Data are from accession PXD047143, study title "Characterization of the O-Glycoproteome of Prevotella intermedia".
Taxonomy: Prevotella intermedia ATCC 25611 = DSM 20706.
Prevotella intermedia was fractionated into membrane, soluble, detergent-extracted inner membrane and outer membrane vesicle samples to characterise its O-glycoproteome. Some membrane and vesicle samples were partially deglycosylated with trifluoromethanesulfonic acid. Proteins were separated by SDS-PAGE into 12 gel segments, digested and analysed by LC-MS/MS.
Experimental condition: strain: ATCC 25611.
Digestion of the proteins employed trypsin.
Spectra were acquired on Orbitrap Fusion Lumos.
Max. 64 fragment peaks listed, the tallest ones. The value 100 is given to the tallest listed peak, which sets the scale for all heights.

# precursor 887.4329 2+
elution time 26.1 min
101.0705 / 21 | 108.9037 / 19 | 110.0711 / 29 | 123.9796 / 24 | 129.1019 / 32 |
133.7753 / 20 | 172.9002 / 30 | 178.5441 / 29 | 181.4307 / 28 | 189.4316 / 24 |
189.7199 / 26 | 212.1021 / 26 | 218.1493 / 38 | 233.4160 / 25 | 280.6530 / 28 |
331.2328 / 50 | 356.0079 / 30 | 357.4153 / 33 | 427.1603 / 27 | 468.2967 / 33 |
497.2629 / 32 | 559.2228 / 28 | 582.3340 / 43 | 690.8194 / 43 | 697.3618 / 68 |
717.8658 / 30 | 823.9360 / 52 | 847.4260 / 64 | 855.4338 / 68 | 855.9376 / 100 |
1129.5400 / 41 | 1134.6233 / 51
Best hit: M(+15.99)NDKAM(+15.99)QIIDNHLAK
Chance of being right: 90%
Close rivals: none in contention
Chemical formula: C73H124N22O25S2
Calculated monoisotopic mass: 1772.8549 Da
Precursor error: -2.1 ppm
Backbone bonds with an ion: 5 of 14
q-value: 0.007
Observed mass: 1772.851 Da
Peak assignments: 218.1493 -> y2, 331.2328 -> y3, 468.2967 -> y4, 582.3340 -> y5, 697.3618 -> y6, 129.1019 -> y1-H2O, 1134.6233 -> y10-CH4SO, 855.4338 -> parent-CH4SO++, 101.0705 -> Q immonium, 110.0711 -> H immonium, 855.9376 -> parent-CH4SO++ isotope